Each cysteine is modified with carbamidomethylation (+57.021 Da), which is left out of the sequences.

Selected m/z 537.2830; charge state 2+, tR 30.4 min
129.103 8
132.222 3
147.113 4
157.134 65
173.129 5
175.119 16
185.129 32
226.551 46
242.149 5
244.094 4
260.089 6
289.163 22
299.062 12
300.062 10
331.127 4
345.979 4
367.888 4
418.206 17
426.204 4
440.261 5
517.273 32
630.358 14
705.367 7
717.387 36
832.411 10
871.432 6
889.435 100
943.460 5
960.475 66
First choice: IAGDSLVEGGR 99%
Modified residues: none
Elemental formula: C44H76N14O17
Calculated mass: 1072.5513 Da
Intensity explained: 80%
Bonds covered: 9 of 10
Protein match: SAM-dependent methyltransferase Erg6/SMT-type domain-containing protein (FOMPIDRAFT_1023699, S8FQH6)
Location: 318-328
Interpreted peaks: 157.13 -> a2 | 175.12 -> y1 | 185.13 -> b2 | 242.15 -> b3 | 244.09 -> int AGD | 260.09 -> int GDS | 289.16 -> y3 | 331.13 -> int AGDS | 418.21 -> y4 | 426.20 -> b5-18 | 517.27 -> y5 | 630.36 -> y6 | 717.39 -> y7 | 832.41 -> y8 | 871.43 -> y9-18 | 889.44 -> y9 | 943.46 -> y10-17 | 960.48 -> y10

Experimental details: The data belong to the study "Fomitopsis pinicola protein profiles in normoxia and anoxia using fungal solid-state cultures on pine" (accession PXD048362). Sampled organism(s): Fomitopsis pinicola. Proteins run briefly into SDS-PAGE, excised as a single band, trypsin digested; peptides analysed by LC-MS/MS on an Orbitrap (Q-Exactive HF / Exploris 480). The protein sample was treated with trypsin for digestion. The peptides were measured on Orbitrap Exploris 480.